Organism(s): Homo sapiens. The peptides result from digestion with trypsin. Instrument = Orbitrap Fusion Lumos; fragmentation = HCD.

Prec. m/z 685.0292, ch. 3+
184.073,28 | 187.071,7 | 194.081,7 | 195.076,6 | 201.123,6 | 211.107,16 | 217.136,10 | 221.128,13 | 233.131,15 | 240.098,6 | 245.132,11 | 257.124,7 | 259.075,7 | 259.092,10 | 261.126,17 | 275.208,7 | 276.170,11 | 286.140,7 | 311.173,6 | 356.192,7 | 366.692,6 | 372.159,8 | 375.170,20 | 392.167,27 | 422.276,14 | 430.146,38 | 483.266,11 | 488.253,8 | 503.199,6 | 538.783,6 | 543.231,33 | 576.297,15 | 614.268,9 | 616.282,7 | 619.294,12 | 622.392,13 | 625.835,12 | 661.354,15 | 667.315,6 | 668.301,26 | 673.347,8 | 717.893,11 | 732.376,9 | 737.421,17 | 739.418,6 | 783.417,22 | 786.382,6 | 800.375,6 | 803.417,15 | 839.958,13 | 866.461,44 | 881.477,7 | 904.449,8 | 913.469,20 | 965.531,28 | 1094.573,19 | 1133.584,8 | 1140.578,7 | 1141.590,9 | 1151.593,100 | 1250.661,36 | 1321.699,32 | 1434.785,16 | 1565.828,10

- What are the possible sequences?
  VQM(+15.99)IMLAVGEVEDSIFKK
Conf.: 99%

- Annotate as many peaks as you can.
  - y10, 1151.593
- y7, 866.461
- y11, 1250.661
- y12, 1321.699
- y8, 965.531
- int M(+15.99)IM, 392.167
- y14(2+), 783.417
- b3, 375.170
- y16(2+), 913.469
- y9, 1094.573
- int M(+15.99)I, 261.126
- y6, 737.421
- b2-NH3, 211.107
- y13, 1434.785
- b7, 803.417
- int M(+15.99)I-CO, 233.131
- y10(2+), 576.297
- y12(2+), 661.354
- y3, 422.276
- y5, 622.392
- y15(2+), 839.958
- b5, 619.294
- y11(2+), 625.835
- int IM, 245.132
- y8(2+), 483.266
- y13(2+), 717.893
- int FK, 276.170
- int IM-CO, 217.136
- y14, 1565.828
- b6, 732.376
- y10-H2O, 1133.584
- b4, 488.253
- y16-CH4SO(2+), 881.477
- y2, 275.208
- int VGE, 286.140
- int GE, 187.071
- y9-H2O(2+), 538.783
- int SI, 201.123
- b7-NH3, 786.382
- b7-CH4SO, 739.418
- b3-CH4SO, 311.173